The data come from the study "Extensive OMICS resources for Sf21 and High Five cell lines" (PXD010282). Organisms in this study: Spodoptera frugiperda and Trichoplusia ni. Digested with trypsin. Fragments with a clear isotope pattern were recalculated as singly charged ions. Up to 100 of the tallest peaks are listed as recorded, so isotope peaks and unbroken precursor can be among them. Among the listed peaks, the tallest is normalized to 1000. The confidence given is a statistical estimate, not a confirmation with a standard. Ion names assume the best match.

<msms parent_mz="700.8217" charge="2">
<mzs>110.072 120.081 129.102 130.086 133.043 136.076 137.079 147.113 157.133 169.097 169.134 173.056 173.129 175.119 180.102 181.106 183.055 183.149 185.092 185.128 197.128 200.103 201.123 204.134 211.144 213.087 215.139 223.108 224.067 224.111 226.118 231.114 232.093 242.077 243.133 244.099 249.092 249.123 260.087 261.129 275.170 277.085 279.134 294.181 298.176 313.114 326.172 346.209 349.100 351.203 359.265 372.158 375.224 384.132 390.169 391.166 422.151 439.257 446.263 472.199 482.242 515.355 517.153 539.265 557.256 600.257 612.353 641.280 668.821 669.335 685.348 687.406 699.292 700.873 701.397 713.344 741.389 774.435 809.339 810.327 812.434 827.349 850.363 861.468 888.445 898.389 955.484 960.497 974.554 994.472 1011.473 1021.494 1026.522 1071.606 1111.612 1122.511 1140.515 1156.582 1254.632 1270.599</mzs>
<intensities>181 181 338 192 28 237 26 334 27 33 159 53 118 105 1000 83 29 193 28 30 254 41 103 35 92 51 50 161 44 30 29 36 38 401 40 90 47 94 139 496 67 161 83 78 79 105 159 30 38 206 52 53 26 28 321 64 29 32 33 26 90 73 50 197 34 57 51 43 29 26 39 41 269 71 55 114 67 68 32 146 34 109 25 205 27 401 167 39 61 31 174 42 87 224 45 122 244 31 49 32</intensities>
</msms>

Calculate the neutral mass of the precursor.
It comes to 1399.629 Da, via (m/z − 1.00728) × 2.

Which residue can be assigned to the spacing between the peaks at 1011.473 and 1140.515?
The distance between the peaks is 129.042, which fits the residue mass of glutamate (E), 129.043.

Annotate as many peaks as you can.
| m/z | ion |
|---|---|
| 147.113 | y1 +K |
| 294.181 | y2 +F |
| 351.203 | y3 +G |
| 482.242 | y4 +M |
| 539.265 | y5 +G |
| 827.349 | y7 +QC[+57.0215] |
| 898.389 | y8 +A |
| 1011.473 | y9 +L |
| 1140.515 | y10 +E |
| 261.129 | b2 +LM[+15.9949] |
| 390.169 | b3 +E |
| 129.102 | y1-H2O |
| 130.086 | y1-NH3 |
| 810.327 | y7-NH3 |
| 1122.511 | y10-H2O |
| 197.128 | b2-CH4SO |
| 326.172 | b3-CH4SO |
| 372.158 | b3-H2O |
| 439.257 | b4-CH4SO |
| 668.821 | precursor-CH4SO²⁺ |
| 349.100 | internal C[+57.0215]GM |
| 120.081 | Imm-F |
| 133.043 | Imm-C(cam) |

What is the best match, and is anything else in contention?
LM[+15.9949]ELAQC[+57.0215]GMGFK
Probability correct: 99%
Also possible: none

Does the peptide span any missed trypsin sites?
Count: 0.